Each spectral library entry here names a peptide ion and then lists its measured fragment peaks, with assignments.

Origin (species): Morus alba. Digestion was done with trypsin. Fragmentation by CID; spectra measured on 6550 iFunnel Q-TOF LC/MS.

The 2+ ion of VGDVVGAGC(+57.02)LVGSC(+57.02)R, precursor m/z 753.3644
371.19 (100) "b4"; 1036.46 (56) "y10"; 470.26 (52) "b5"; 1135.53 (43) "y11"; 272.12 (42) "b3"
72.08 (36) "imm(V)"; 908.40 (35) "y8"; 479.20 (32) "y4"; 343.19 (25) "a4"; 336.15 (24)
694.34 (21); 481.23 (19); 425.23 (18); 979.43 (18) "y9"; 748.02 (18)
601.09 (17); 851.38 (17) "y7"; 442.27 (15); 809.88 (14); 571.99 (14)
326.17 (13); 744.84 (13) "precursor-17(2+)"; 383.17 (12); 518.72 (12); 442.23 (12)
422.18 (11) "y3"; 86.09 (10) "imm(L/I)"; 578.27 (10) "y5"; 893.86 (10); 703.82 (10) "y14(2+)"
584.93 (9); 518.29 (9); 1027.51 (9) "b11"; 597.28 (9); 216.11 (9)
744.35 (9) "precursor-18(2+)"; 570.31 (9); 230.06 (9); 760.40 (8); 987.97 (8)
Estimated confidence: 0.99

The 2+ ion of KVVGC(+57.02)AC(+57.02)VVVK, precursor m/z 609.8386
129.10 (100); 84.08 (64); 183.15 (54); 130.09 (37) "y1-17"; 345.26 (32)
991.54 (31); 228.17 (29) "b2"; 434.12 (27); 597.76 (25); 514.72 (24)
276.03 (23); 973.49 (23) "b9"; 565.66 (22); 262.66 (22); 246.18 (22) "y2"
725.33 (20); 86.09 (19); 561.75 (19); 874.44 (19) "b8"; 1090.57 (18) "y10"
232.07 (18); 327.24 (17) "b3"; 494.56 (16); 260.10 (16); 1072.56 (15) "b10"
753.19 (15); 476.67 (14); 590.19 (14); 720.31 (13); 123.08 (13)
992.52 (13); 377.21 (12); 689.32 (11); 892.43 (11) "y8"; 534.32 (11)
548.19 (10); 683.42 (10); 577.73 (10); 505.92 (10); 516.24 (9)
Estimated confidence: 0.99